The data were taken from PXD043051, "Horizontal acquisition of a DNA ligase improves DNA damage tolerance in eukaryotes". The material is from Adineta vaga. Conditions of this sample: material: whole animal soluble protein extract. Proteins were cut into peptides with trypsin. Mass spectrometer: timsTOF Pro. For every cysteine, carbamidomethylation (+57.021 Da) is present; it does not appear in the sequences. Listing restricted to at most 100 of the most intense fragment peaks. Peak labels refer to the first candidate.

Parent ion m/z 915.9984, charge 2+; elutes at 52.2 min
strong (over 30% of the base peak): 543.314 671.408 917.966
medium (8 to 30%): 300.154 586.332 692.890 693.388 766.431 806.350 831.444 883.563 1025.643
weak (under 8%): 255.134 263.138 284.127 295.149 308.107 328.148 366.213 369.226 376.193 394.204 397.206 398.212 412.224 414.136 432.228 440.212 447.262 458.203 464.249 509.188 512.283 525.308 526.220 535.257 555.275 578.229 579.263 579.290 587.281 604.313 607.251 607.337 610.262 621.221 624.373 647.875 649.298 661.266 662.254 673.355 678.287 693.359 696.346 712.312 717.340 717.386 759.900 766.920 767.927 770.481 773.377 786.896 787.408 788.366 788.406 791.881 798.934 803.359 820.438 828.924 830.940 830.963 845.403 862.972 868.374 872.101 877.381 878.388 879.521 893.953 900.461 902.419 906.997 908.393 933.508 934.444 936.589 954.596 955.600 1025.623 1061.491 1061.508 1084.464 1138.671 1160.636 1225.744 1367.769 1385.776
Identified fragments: 543.314 y5, 671.408 y6 +K, 770.481 y7 +V, 883.563 y8 +L, 954.596 y9 +A, 1025.643 y10 +A, 692.890 y13++ +CAQ, 766.431 y14++ +F, 830.940 y15++ +E, 300.154 b3 +AVE, 607.251 b5 +FC, 678.287 b6 +A, 806.350 b7 +Q, 877.381 b8 +A, 1061.508 b10 +AL, 693.359 b13++ +VKP, 525.308 y5-H2O, 936.589 y9-H2O, 579.263 a5, 906.997 prec-H2O++, 397.206 internal PGEI
Assignment: AVEFCAQAALVKPGEIK
Chance of being right: 0.99
PTMs: only the fixed ones; Elemental formula: C82H135N21O24S; Monoisotopic mass: 1829.9710 Da; Precursor error: +6.2 ppm; Intensity explained: 32%; Precursor neutral mass: 1829.982 Da